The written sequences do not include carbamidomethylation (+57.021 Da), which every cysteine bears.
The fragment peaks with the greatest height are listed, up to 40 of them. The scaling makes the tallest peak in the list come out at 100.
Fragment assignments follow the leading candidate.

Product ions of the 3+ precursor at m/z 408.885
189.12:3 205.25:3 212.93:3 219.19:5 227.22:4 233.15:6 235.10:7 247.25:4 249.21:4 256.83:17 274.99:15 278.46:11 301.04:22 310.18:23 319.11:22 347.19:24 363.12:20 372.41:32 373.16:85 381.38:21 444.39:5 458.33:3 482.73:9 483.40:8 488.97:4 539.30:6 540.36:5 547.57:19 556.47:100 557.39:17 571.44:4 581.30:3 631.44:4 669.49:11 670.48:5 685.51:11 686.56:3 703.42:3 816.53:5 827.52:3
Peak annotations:
y2 +YK: 310.18
y3++ +V: 205.25
y4 +F: 556.47
y5 +E: 685.51
y7 +AA: 827.52
y8++ +H: 482.73
b6: 669.49
b7 +F: 816.53
b8++ +V: 458.33
y9-H2O++: 547.57
y4 M+1: 557.39
b6 M+1: 670.48
y5 M+1: 686.56
Call: LFHAAEFVYK
Assignment confidence: 0.99
Could also be: none
Formula: C61H85N13O14
Calculated mass: 1223.6339 Da
Share of listed intensity explained: 38%
Bond coverage: 6 of 9
Precursor neutral mass: 1223.633 Da

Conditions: Sample: Arabidopsis thaliana. Protein cleavage by trypsin. Which instrument? LTQ Orbitrap Velos. Fragments were measured at unit resolution, so match them within 0.5 m/z.